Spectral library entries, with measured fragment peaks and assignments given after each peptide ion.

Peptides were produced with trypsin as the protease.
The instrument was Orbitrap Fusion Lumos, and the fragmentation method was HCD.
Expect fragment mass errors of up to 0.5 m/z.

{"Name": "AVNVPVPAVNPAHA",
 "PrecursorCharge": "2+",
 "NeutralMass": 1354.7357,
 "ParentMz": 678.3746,
 "peak_list": [[1143.65, 0.036], [1130.61, 0.089], [1064.56, 0.041], [973.58, 0.491, "y10 iso1"], [972.58, 1.000, "y10"], [955.55, 0.053, "y10-NH3"], [887.53, 0.054], [884.48, 0.041], [883.56, 0.109], [875.57, 0.044, "y9"], [862.47, 0.044], [777.43, 0.194, "y8 iso1"], [776.43, 0.564, "y8"], [747.44, 0.037], [746.49, 0.056], [687.41, 0.068], [608.37, 0.059, "y6"], [578.40, 0.063], [561.40, 0.041], [550.29, 0.048], [531.31, 0.049], [509.32, 0.130, "y5"], [395.23, 0.208, "y4"], [388.82, 0.159, "y8 2+"], [384.29, 0.122, "b4"], [382.22, 0.090], [356.23, 0.203, "a4"], [341.24, 0.035], [339.21, 0.056], [286.15, 0.095], [285.16, 0.816, "b3"], [265.13, 0.038], [227.15, 0.084, "y2"], [216.13, 0.040], [214.19, 0.070], [199.22, 0.062], [197.16, 0.053], [186.13, 0.162], [171.08, 0.146, "b2"], [169.12, 0.092]]}
Est. probability: 0.99

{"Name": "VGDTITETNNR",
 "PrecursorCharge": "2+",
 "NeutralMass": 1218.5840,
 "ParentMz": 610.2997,
 "peak_list": [[1121.53, 0.102, "y10 iso1"], [1120.58, 0.158, "y10"], [1063.49, 0.079, "y9"], [1018.49, 0.052], [954.44, 0.042], [949.52, 0.063, "y8 iso1"], [948.53, 0.139, "y8"], [856.41, 0.060], [855.42, 0.152], [854.39, 0.060], [848.48, 0.097, "y7 iso1"], [847.48, 0.259, "y7"], [838.34, 0.052], [798.36, 0.059], [791.36, 0.072], [790.38, 0.043], [735.38, 0.338, "y6 iso1"], [734.41, 1.000, "y6"], [717.37, 0.047, "y6-NH3"], [684.36, 0.089], [683.33, 0.046], [634.35, 0.049, "y5 iso1"], [633.38, 0.184, "y5"], [601.57, 0.042, "p-H2O 2+"], [592.12, 0.044], [504.32, 0.129, "y4"], [468.31, 0.056, "b5-H2O"], [465.81, 0.053, "y8-H2O 2+"], [458.27, 0.075, "a5"], [441.26, 0.041], [424.27, 0.043, "y7 2+"], [387.25, 0.045], [373.19, 0.112, "b4"], [369.23, 0.060], [355.15, 0.115, "b4-H2O"], [274.14, 0.053], [272.13, 0.082, "b3"], [201.09, 0.064], [173.10, 0.076], [157.05, 0.049, "b2"]]}
Est. probability: 0.99

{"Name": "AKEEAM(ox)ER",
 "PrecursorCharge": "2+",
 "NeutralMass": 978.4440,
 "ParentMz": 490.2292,
 "peak_list": [[782.35, 0.039], [781.36, 0.451, "y6 iso1"], [780.37, 1.000, "y6"], [763.38, 0.048], [762.44, 0.075, "y6-H2O"], [717.34, 0.189], [716.34, 0.561], [698.37, 0.052], [652.29, 0.085, "y5 iso1"], [651.33, 0.274, "y5"], [588.36, 0.043], [587.31, 0.140], [523.25, 0.043, "y4 iso1"], [522.30, 0.138, "y4"], [481.90, 0.069], [481.17, 0.092, "p-H2O 2+"], [479.89, 0.082], [472.93, 0.162], [471.93, 0.078], [459.41, 0.064, "b4 iso1"], [458.42, 0.368, "b4"], [454.96, 0.379, "y7 2+"], [451.28, 0.058, "y3"], [449.85, 0.037], [449.07, 0.054], [446.07, 0.057], [444.96, 0.037], [437.19, 0.036], [423.29, 0.035], [422.63, 0.065], [420.05, 0.075], [419.26, 0.044], [415.14, 0.068], [401.99, 0.055], [396.87, 0.052], [329.22, 0.091, "b3"], [286.17, 0.046, "y2-H2O"], [274.19, 0.065], [200.11, 0.194, "b2"], [175.11, 0.053, "y1"]]}
Est. probability: 0.99

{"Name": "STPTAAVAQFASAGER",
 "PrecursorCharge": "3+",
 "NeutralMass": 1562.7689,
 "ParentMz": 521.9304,
 "peak_list": [[1177.63, 0.094, "y12"], [1035.56, 0.101, "y10"], [937.47, 0.179, "y9 iso1"], [936.49, 0.333, "y9"], [866.46, 0.118, "y8 iso1"], [865.44, 0.240, "y8"], [848.43, 0.106, "y8-NH3"], [786.47, 0.096], [738.40, 0.324, "y7 iso1"], [737.42, 0.794, "y7"], [688.56, 0.099, "y14 2+"], [640.37, 0.150], [639.40, 0.378, "y13 2+"], [610.37, 0.083, "b7-H2O"], [592.33, 0.143], [591.33, 0.266, "y6 iso1"], [590.36, 0.863, "y6"], [529.31, 0.091, "b6"], [519.29, 1.000, "y5"], [512.39, 0.100, "b6-H2O iso1"], [511.40, 0.270, "b6-H2O"], [494.35, 0.083], [493.33, 0.170], [441.32, 0.104, "b5-H2O iso1"], [440.34, 0.331, "b5-H2O"], [432.34, 0.261, "y4"], [424.22, 0.097, "y8-H2O 2+"], [422.33, 0.103], [412.33, 0.118], [408.24, 0.135], [393.92, 0.119], [361.23, 0.258, "y3"], [341.28, 0.323, "b8-H2O 2+"], [320.33, 0.082], [270.19, 0.101], [250.20, 0.116], [249.24, 0.103], [200.14, 0.102], [189.17, 0.216, "b2"], [161.12, 0.184, "a2"]]}
Est. probability: 0.99

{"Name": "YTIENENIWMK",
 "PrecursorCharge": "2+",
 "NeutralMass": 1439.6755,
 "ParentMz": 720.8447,
 "peak_list": [[1278.64, 0.112, "y10 iso1"], [1277.69, 0.223, "y10"], [1177.62, 0.341, "y9 iso1"], [1176.67, 0.593, "y9"], [1156.70, 0.214], [1075.54, 0.093], [1064.51, 0.453, "y8 iso1"], [1063.53, 1.000, "y8"], [1046.55, 0.177], [1045.49, 0.217, "y8-H2O"], [946.53, 0.343], [935.53, 0.282, "y7 iso1"], [934.55, 0.634, "y7"], [917.51, 0.138, "y7-NH3"], [905.46, 0.112], [832.52, 0.206], [820.43, 0.186, "y6"], [786.43, 0.104], [713.17, 0.126], [691.40, 0.203, "y5"], [657.35, 0.102], [600.32, 0.147], [582.30, 0.111], [578.79, 0.141], [577.45, 0.138, "y4"], [471.23, 0.185], [465.22, 0.115, "y3 iso1"], [464.27, 0.597, "y3"], [360.20, 0.199, "b3-H2O"], [358.17, 0.117], [325.21, 0.096], [278.20, 0.187, "y2"], [265.16, 0.384, "b2"], [247.16, 0.315, "b2-H2O"], [244.08, 0.096], [243.13, 0.134], [237.13, 0.567, "a2"], [215.19, 0.149], [192.08, 0.400], [187.15, 0.254]]}
Est. probability: 0.99

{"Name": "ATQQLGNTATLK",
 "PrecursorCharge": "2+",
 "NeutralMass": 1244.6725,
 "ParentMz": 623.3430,
 "peak_list": [[1074.67, 0.062, "y10 iso1"], [1073.66, 0.090, "y10"], [1057.59, 0.072, "y10-NH3 iso1"], [1056.62, 0.156, "y10-NH3"], [946.52, 0.189, "y9 iso1"], [945.56, 0.393, "y9"], [929.50, 0.110, "y9-NH3 iso1"], [928.51, 0.277, "y9-NH3"], [927.56, 0.063, "y9-H2O"], [910.52, 0.057], [818.52, 0.214, "y8 iso1"], [817.54, 0.657, "y8"], [705.41, 0.289, "y7 iso1"], [704.46, 1.000, "y7"], [687.39, 0.060, "y7-NH3"], [647.39, 0.115, "y6"], [614.57, 0.084, "p-H2O 2+"], [605.49, 0.076], [542.32, 0.066, "b5"], [540.33, 0.092], [533.37, 0.125, "y5"], [528.52, 0.471, "y10-H2O 2+"], [520.35, 0.086], [519.65, 0.090], [497.35, 0.070], [464.47, 0.056, "y9-H2O 2+"], [432.33, 0.073, "y4"], [429.28, 0.122, "b4"], [361.27, 0.143, "y3"], [358.21, 0.077], [353.25, 0.062], [318.25, 0.078], [283.16, 0.144, "b3-H2O"], [260.17, 0.064, "y2"], [257.13, 0.152], [240.13, 0.153], [239.20, 0.064], [230.15, 0.082], [173.08, 0.084, "b2"], [155.05, 0.100, "b2-H2O"]]}
Est. probability: 0.99